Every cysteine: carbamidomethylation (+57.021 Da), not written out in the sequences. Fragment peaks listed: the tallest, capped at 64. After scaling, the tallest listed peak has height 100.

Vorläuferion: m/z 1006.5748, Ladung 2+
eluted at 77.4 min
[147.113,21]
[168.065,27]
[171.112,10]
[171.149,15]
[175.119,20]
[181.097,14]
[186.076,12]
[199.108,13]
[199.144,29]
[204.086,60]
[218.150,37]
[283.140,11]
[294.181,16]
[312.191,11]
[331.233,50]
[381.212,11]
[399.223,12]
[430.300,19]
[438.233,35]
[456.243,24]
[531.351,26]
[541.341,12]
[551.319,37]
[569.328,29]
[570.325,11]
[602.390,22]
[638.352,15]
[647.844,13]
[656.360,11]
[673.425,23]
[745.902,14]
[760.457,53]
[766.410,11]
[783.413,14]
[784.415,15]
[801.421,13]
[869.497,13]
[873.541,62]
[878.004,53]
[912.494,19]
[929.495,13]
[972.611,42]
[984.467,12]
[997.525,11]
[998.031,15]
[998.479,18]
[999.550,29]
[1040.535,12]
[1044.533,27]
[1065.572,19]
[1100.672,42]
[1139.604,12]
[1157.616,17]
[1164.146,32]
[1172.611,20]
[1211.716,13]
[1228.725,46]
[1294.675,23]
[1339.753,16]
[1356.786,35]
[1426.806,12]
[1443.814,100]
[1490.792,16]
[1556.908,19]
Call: LGSPTLSQQQVLSAATVIAK (99%)
Formula: C88H154N24O29 | Theoretical neutral mass: 2011.1314 Da | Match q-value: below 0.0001 | Protein: Talin-1 (A0A7M7H5R8) | Location: 1502-1521 | Taxon: Nasonia vitripennis | Residues the ladder does not order: L1-G2, P4-T5
Matched peaks: y1 at 147.11; b2 at 171.11; int. PT-H2O at 181.10; int. PT at 199.11; y2 at 218.15; int. PTL-H2O at 294.18; int. PTL at 312.19; y3 at 331.23; int. SPTL at 399.22; y4 at 430.30; b5-H2O at 438.23; b5 at 456.24; y5 at 531.35; b6-H2O at 551.32; b6 at 569.33; y6 at 602.39; b7-H2O at 638.35; b7 at 656.36; y7 at 673.43; y8 at 760.46; b8-H2O at 766.41; b8 at 784.42; y17-NH3²⁺ at 869.50; y9 at 873.54; y17²⁺ at 878.00; y10 at 972.61; b10 at 1040.54; y11 at 1100.67; b11 at 1139.60; y12 at 1228.73; y13-NH3 at 1339.75; y13 at 1356.79; y14 at 1443.81; y15 at 1556.91

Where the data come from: organism=Nasonia vitripennis. Enzymatic digestion was performed using trypsin. Analysis was carried out on Q Exactive HF.